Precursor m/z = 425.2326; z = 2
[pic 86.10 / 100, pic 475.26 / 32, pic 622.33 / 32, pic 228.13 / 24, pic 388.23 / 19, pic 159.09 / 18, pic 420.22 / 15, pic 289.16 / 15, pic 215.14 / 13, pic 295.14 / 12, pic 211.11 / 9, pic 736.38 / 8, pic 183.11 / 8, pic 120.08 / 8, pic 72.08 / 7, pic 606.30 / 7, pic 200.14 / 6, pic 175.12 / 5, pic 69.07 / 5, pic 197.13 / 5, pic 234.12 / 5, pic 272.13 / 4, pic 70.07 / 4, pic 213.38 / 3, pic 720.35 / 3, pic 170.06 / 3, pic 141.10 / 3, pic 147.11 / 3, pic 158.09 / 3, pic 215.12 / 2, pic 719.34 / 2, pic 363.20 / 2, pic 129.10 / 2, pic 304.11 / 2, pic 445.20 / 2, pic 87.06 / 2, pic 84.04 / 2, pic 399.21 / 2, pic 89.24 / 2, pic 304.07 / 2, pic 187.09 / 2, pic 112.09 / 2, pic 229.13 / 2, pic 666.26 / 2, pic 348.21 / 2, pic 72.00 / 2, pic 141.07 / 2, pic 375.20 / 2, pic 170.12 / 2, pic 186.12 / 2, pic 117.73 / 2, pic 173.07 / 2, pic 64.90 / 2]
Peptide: INFSVGGR
Confidence: high, 99%
Lower-ranked matches: none in contention
Modifications: none | Elemental formula: C37H60N12O11 | Calculated monoisotopic mass: 848.4505 Da | Mass error: +0.2 ppm | Backbone bonds with an ion: 6 of 7 | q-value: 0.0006
Peak identities:
m/z 175.12: y1
m/z 289.16: y3
m/z 388.23: y4
m/z 475.26: y5
m/z 622.33: y6
m/z 736.38: y7
m/z 228.13: b2
m/z 375.20: b3
m/z 158.09: y1-NH3
m/z 215.12: y2-NH3
m/z 272.13: y3-NH3
m/z 229.13: y5-H2O²⁺
m/z 719.34: y7-NH3
m/z 211.11: b2-NH3
m/z 445.20: b4-NH3
m/z 200.14: a2
m/z 72.08: Imm-V
m/z 86.10: Imm-L/I
m/z 87.06: Imm-N
m/z 112.09: Imm-R-NH3
m/z 120.08: Imm-F

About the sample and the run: Sample organism: Maribacter sp. MAR_2009_72. Experimental condition: strain: MAR_2009_72 (DSM 29384); material: cells; medium: HaHa_100V with 0.3 g/L casamino acids; treatment: galactose; dose: 2 g/L; time: harvest at OD600 0.25. The digesting enzyme was trypsin. MS instrument: Q Exactive HF | fragmentation: HCD.